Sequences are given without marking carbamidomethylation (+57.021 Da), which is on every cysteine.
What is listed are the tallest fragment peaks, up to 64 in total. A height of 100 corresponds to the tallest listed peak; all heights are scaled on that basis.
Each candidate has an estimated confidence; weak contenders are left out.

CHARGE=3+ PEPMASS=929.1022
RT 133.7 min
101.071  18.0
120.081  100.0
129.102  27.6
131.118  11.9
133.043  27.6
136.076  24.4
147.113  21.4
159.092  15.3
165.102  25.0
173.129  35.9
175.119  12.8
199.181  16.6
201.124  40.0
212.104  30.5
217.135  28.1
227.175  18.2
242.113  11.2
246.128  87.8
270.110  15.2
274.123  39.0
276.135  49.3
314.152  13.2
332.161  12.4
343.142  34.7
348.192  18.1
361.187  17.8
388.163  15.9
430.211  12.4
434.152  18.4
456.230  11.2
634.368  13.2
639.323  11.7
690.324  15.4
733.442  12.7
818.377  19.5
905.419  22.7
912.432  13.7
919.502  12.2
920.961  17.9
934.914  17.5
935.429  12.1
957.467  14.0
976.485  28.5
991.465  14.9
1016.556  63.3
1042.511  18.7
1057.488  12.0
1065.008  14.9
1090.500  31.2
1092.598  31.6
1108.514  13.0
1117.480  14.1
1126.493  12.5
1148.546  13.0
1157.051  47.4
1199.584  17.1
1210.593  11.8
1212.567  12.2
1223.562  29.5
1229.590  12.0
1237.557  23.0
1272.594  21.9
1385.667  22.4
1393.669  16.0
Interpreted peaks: 120.081: immonium F, 201.124: y2-NH3, 1090.500: y11, 976.485: b9, 129.102: y1-H2O, 1237.557: y12, 905.419: y9, 1272.594: y23++, 147.113: y1, 818.377: y8, 101.071: immonium Q, 361.187: NFV internal, 690.324: y6, 159.092: immonium W, 430.211: PFGQ internal, 242.113: b3
Putative IDs:
#1 SGPFGQVFRPDNFVFGQSGAGN(deam)NWAK (about even)
#2 SGPFGQVFRPDNFVFGQSGAGNN(deam)WAK (less likely)
These differ only in where the modification sits.
Measured neutral mass: 2784.285 Da

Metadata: In terms of species, the sample is from Dreissena rostriformis bugensis. Sample details: material: digestive gland. The digestion used trypsin. These spectra were measured on Q Exactive HF-X.